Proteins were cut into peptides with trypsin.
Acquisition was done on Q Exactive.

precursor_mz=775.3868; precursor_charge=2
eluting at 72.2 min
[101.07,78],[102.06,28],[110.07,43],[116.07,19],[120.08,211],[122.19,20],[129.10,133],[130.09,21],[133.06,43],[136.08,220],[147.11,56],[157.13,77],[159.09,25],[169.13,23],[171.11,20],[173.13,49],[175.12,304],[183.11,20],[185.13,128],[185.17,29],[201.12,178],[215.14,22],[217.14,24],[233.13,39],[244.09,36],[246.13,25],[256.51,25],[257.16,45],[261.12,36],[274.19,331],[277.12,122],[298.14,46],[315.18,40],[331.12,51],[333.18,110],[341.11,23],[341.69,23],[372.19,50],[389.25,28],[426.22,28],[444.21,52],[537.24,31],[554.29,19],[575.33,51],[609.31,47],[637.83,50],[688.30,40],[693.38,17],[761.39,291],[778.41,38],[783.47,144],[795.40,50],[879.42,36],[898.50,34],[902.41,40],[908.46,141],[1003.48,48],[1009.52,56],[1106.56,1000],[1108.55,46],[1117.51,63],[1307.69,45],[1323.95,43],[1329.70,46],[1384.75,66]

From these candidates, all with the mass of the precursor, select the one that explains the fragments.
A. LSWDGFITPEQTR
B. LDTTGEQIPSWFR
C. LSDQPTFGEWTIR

C
b and y ions matched: 2 for A, 1 for B and 9 for C.

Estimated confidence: near certain
Fragment assignments:
- 175.12: y1
- 389.25: y3
- 575.33: y4
- 761.39: y6
- 908.46: y7
- 1009.52: y8
- 1106.56: y9
- 201.12: b2
- 444.21: b4
- 372.19: y6-H2O++
- 609.31: y10-NH3++
- 183.11: b2-H2O
- 298.14: b3-H2O
- 173.13: a2
- 215.14: internal TI
- 244.09: internal DQ
- 331.12: internal SDQ
- 101.07: immonium Q
- 102.06: immonium E
- 120.08: immonium F
- 159.09: immonium W